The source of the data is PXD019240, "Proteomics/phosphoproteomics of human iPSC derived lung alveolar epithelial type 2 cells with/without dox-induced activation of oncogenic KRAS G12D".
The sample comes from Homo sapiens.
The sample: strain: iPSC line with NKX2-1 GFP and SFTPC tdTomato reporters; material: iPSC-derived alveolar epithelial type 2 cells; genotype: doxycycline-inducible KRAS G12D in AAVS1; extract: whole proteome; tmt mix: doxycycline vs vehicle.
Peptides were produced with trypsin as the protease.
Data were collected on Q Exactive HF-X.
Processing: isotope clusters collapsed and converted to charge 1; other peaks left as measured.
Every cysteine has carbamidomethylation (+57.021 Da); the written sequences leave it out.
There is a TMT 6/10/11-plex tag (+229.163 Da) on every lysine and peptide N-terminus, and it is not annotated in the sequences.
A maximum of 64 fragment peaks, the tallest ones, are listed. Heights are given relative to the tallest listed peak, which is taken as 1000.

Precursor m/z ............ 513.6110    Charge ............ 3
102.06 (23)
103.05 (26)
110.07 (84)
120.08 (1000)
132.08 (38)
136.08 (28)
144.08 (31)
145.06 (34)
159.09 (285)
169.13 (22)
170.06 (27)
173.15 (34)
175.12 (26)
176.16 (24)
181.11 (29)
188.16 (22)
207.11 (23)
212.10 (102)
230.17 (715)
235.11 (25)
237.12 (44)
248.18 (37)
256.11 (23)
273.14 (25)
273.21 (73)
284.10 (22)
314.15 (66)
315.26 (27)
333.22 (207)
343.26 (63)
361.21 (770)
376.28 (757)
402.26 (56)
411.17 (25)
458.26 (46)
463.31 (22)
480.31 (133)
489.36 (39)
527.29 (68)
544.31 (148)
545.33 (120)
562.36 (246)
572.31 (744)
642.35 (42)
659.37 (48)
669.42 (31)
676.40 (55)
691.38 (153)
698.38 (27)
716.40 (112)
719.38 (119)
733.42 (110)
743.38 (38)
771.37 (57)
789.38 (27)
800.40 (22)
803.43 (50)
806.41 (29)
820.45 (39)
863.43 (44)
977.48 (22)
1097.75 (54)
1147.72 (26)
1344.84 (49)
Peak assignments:
immonium F	120.08
internal SG	145.06
immonium W	159.09
internal FS-CO	207.11
internal PN	212.10
intact tag	230.17
internal FS	235.11
a1	333.22
b1	361.21
y1	376.28
b2	458.26
a3	544.31
y2-NH3	545.33
y2	562.36
b3	572.31
y3-NH3	659.37
y3	676.40
a4	691.38
y4-NH3	716.40
b4	719.38
y4	733.42
b5-NH3	789.38
y5-NH3	803.43
b5	806.41
y5	820.45
b6	863.43
b7	977.48
Likeliest peptide: MPNFSGNWK 99%
Modified residues: only the fixed ones
Elemental formula: C65[13C]8H109N15[15N]2O17S
Error: -0.4 ppm
Share of listed intensity explained: 80%
Bonds covered: 8 of 8
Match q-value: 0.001
Protein match: Cellular retinoic acid-binding protein 2 (CRABP2, P29373)
Taxon: Homo sapiens
Neutral mass: 1537.811 Da
Order not fixed by the main ion series: none